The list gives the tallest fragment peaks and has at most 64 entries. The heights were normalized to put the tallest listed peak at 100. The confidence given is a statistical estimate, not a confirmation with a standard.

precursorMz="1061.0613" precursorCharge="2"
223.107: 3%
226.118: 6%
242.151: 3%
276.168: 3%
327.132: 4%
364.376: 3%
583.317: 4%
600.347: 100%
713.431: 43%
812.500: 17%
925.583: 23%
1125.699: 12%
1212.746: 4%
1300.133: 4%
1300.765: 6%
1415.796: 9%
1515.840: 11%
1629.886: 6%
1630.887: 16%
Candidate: YSIQNTDSSSLLVIPQVTR, 99%
Calculated monoisotopic mass: 2120.1113 Da | Mass error: -1.6 ppm | Intensity explained: 83% | Bond coverage: 8 of 18 | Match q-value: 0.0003 | Order taken from the database: Y1-Q4, T6-S9, S10-L11, P15-V17, T18-R19
Explained peaks: y5 at 600.347, y6 at 713.431, y8 at 925.583, y7 at 812.500, y10 at 1125.699, y14 at 1515.840, y15 at 1629.886, internal PQ at 226.118, y5-NH3 at 583.317, internal IQ at 242.151, y2 at 276.168, a2 at 223.107

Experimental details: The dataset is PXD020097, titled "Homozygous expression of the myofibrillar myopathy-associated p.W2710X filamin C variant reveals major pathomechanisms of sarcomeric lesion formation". The biological source of the sample is Mus musculus. The enzyme used for digestion was trypsin. The experiment used Q Exactive as its mass spectrometer.